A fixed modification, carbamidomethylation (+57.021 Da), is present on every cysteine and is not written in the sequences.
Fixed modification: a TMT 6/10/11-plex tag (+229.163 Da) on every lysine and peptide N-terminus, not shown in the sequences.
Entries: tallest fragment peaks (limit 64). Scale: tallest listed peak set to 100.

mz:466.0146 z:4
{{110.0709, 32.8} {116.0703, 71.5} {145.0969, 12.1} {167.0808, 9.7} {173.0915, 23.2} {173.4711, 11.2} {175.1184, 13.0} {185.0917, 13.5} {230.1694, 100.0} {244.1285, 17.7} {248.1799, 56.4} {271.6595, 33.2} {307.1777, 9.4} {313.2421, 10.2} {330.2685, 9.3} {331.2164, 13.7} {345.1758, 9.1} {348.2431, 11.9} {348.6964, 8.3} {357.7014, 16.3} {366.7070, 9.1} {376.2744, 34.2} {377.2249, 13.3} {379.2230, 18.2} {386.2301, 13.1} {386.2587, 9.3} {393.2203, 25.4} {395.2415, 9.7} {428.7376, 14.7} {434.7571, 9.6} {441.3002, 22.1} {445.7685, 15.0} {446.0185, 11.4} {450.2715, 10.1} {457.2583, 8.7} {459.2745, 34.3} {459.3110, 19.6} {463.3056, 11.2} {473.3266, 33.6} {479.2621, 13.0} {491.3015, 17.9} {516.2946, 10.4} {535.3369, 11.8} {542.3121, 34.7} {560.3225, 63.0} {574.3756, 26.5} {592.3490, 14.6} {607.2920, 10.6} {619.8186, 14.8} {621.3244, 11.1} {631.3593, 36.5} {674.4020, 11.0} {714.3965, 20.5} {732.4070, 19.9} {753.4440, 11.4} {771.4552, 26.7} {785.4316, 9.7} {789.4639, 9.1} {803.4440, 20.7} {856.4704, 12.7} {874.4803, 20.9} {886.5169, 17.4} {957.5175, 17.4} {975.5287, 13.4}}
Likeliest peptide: TQTATAATPSQTKP [0.99]
Chemical formula: C74[13C]8H139N19[15N]2O27
Precursor mass error: -3.5 ppm
Cleavages seen: 12 of 13
Precursor neutral mass: 1860.029 Da
Matched peaks: 116.0703 y1, 473.3266 y2, 574.3756 y3, 789.4639 y5, 886.5169 y6, 331.2164 b1, 459.2745 b2, 560.3225 b3, 631.3593 b4, 732.4070 b5, 803.4440 b6, 874.4803 b7, 975.5287 b8, 771.4552 y5-H2O, 386.2301 y5-H2O++, 434.7571 y6-H2O++, 542.3121 b3-H2O, 714.3965 b5-H2O, 785.4316 b6-H2O, 856.4704 b7-H2O, 957.5175 b8-H2O, 145.0969 TA-CO internal, 167.0808 PS-H2O internal, 173.0915 TA internal, 185.0917 PS internal, 244.1285 ATA internal, 345.1758 TATA internal, 441.3002 TK-H2O internal, 459.3110 TK internal, 674.4020 SQTK internal, 230.1694 whole tag

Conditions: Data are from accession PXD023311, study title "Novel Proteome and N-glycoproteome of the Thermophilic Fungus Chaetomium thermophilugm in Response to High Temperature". The sample was taken from Thermochaetoides thermophila. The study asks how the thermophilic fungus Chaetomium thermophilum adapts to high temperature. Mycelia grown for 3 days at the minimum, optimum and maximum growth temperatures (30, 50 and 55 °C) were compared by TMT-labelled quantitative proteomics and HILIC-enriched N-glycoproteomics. Experimental condition: strain: CGMCC 3.17990; material: mycelium; medium: CCM medium; time: 3 days growth; temperature: 30, 50 and 55 °C mixed in one TMT set; fraction: 8. Protein digestion was performed with trypsin. Tandem mass spectra were obtained on Q Exactive Plus by means of HCD fragmentation.